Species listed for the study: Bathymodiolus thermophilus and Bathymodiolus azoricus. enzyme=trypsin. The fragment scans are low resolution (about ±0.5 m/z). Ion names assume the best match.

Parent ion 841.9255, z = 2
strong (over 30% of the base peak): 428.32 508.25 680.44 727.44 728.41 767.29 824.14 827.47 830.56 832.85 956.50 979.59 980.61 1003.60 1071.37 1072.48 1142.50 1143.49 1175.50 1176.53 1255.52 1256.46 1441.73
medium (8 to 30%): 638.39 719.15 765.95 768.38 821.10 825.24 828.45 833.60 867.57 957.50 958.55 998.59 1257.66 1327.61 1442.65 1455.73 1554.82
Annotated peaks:
508.25,y(4)
680.44,y(6)
827.47,y(7)
956.50,y(8)
1071.37,y(9)
1142.50,y(10)
1255.52,y(11)
1441.73,y(13)
1554.82,y(14)
428.32,b(4)
727.44,b(7)
1003.60,b(9)
1175.50,b(11)
832.85,p-H2O++
828.45,y(7) isotope
957.50,y(8) isotope
1143.49,y(10) isotope
1176.53,b(11) isotope
1256.46,y(11) isotope
1442.65,y(13) isotope
Candidates, best first:
- KLADIADEFGDGYIR: confident, 99%
Modifications: none
Molecular formula: C75H115N19O25
Error: +3.1 ppm
Intensity explained: 63%
Cleavages seen: 9 of 14